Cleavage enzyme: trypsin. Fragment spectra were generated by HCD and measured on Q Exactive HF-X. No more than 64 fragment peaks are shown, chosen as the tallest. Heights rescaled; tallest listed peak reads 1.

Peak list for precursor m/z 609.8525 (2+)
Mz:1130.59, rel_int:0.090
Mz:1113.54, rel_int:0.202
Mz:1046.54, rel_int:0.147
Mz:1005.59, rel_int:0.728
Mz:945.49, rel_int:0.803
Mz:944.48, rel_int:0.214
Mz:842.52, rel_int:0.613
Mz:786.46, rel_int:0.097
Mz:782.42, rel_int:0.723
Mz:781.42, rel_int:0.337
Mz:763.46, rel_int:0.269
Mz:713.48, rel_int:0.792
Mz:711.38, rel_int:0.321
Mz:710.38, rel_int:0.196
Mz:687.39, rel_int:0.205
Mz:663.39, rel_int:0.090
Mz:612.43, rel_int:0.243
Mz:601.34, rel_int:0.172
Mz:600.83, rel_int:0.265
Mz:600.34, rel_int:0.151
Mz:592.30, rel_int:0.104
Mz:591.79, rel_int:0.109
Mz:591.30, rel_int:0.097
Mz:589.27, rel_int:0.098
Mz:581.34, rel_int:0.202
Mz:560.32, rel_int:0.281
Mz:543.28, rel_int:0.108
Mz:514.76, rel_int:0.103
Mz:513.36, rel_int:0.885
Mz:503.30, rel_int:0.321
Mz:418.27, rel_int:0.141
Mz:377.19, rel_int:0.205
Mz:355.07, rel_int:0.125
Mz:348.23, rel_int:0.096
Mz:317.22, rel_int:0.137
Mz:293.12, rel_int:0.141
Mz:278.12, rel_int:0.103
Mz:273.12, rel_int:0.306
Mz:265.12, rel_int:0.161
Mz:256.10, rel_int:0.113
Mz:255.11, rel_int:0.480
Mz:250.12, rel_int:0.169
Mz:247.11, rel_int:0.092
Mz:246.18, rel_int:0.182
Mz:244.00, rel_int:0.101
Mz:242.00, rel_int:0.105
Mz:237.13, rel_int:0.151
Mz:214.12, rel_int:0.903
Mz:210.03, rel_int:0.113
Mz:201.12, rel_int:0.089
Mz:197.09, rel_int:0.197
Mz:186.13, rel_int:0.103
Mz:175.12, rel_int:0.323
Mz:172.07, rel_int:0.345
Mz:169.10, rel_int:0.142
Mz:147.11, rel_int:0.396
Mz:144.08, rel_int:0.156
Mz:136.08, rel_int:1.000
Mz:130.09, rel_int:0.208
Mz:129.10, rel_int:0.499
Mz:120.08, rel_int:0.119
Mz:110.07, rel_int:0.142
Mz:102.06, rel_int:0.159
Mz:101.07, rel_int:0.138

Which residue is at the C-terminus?
Arginine [R].

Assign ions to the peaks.
175.12 y1+, 513.36 y4+, 612.43 y5+, 713.48 y6+, 842.52 y7+, 1005.59 y8+, 503.30 y8++, 560.32 y9++, 214.12 b2+, 377.19 b3+, 197.09 b2-NH3+, 589.27 b5-H2O+, 186.13 a2+, 601.34 parent-NH3++, 201.12 int(TV), 250.12 int(NY-CO), 265.12 int(YE-CO), 278.12 int(NY), 293.12 int(YE), 102.06 imm E, 136.08 imm Y

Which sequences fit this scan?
{"VNYETVPLKR": "almost certain"}
Probable second peptide in the scan: NGTYAEYTAVK, 2+, precursor 608.80. Ions: 147.11 y1+, 172.07 b2+, 246.18 y2+, 273.12 b3+, 317.22 y3+, 418.27 y4+, 581.34 y5+, 710.38 y6+, 781.42 y7+, 944.48 y8+